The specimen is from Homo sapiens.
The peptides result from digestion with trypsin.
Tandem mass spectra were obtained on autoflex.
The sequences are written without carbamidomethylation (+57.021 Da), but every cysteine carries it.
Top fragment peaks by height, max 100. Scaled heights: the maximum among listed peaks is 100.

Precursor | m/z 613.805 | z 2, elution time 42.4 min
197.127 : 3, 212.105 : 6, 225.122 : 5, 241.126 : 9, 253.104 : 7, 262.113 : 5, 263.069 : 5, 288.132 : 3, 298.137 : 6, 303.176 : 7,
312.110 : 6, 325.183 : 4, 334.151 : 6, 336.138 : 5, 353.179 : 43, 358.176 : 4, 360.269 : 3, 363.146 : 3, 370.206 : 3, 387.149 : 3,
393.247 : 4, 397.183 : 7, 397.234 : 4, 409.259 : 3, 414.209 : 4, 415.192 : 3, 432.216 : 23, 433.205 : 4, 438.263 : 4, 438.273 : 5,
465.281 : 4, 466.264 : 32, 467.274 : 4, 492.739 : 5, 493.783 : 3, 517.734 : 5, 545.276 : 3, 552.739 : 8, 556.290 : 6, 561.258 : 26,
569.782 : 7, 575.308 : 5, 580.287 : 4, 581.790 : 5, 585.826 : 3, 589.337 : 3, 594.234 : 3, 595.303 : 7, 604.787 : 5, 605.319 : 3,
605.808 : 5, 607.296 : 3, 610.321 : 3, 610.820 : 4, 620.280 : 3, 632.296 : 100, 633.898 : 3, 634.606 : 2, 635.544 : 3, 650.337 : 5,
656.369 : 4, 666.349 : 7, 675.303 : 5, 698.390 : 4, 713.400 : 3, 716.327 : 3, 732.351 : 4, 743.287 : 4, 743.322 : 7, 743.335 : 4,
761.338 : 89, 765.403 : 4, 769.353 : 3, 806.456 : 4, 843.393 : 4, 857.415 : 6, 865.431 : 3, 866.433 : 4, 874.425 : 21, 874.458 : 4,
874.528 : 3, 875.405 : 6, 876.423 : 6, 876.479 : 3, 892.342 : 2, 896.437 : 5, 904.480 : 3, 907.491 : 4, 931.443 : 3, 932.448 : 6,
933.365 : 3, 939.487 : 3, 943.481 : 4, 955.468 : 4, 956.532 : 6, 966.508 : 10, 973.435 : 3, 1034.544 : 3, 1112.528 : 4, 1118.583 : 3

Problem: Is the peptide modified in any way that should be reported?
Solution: Yep: cyclisation to pyroglutamate on the N-terminus.

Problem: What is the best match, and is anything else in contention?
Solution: [-17.0265]-QLQLEAEEQR
Reliability: confident, 99%

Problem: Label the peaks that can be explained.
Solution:
y2 303.176
y3 432.216
y4 561.258
y5 632.296
y6 761.338
y7 874.425
b2 225.122
b3 353.179
b4 466.264
b5 595.303
b6 666.349
y3-H2O 414.209
y3-NH3 415.192
y6-H2O 743.335
y8-H2O^2 492.739
a2 197.127
a3 325.183
precursor-H2O^2 604.787
internal-EEQ 387.149

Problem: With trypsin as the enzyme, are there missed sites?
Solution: The peptide contains none.